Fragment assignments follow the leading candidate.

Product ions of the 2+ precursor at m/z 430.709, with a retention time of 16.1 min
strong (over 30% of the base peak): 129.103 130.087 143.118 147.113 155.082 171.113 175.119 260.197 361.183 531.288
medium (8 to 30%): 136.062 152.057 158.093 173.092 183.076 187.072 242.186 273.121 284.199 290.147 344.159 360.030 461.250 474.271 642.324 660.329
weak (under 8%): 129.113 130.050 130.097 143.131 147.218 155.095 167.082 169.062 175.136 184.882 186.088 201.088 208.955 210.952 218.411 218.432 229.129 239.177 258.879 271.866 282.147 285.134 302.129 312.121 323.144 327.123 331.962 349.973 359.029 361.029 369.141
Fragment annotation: 175.119 is y1 +R; 290.147 is y2 +D; 361.183 is y3 +A; 474.271 is y4 +L; 531.288 is y5 +G; 660.329 is y6 +E; 201.088 is b2 +EA; 158.093 is y1-NH3; 273.121 is y2-NH3; 344.159 is y3-NH3; 642.324 is y6-H2O; 183.076 is b2-H2O; 312.121 is b3-H2O; 369.141 is b4-H2O; 173.092 is a2; 129.113 is Imm-R
Best match: EAEGLADR
Certainty: confident
PTMs: none
Theoretical neutral mass: 859.4036 Da
Intensity explained: 34%
Cleavages seen: 6 of 7
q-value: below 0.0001
From protein: Alkyl hydroperoxide reductase C (ahpC, B4ETU3)
Location: 113-120
Protein's organism: Proteus mirabilis
Stretches of unproven order: E1-A2

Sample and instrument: The study covers Candida albicans and Proteus mirabilis HI4320. The sample: strain: HI4320; medium: KBM cell culture medium; treatment: none (unconditioned medium); time: 5 h. Peptides were produced with trypsin as the protease. Instrument: Q Exactive HF.